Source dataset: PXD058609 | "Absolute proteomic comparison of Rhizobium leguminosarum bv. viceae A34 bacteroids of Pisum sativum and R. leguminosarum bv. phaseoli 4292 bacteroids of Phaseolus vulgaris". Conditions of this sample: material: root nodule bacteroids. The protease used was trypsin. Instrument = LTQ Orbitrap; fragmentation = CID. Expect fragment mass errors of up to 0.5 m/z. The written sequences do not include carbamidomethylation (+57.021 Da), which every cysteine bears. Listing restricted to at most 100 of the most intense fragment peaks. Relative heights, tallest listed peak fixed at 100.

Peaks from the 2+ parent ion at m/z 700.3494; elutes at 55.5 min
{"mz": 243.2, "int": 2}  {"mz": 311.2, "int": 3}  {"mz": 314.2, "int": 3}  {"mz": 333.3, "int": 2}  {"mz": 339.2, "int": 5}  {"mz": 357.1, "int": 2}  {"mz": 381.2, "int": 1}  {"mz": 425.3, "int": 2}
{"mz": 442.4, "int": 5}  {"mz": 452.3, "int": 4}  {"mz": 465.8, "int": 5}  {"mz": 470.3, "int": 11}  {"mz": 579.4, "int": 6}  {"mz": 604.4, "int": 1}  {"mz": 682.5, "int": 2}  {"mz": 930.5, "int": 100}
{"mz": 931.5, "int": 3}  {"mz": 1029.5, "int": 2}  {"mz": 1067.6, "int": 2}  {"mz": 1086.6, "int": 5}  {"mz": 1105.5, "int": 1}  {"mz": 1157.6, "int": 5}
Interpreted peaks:
604.4,y5
930.5,y8 +PND
465.8,y8^2
1086.6,y10 +GV
1157.6,y11 +A
579.4,y11^2
243.2,b2 +LE
314.2,b3 +A
470.3,b5 +GV
1067.6,b11
452.3,b5-18
442.4,a5
931.5,y8+i
What it could be:
1) LEAGVPNDAAEWK [99%]
Monoisotopic mass: 1398.6779 Da; Bonds covered: 5 of 12; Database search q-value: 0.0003; Precursor neutral mass: 1398.684 Da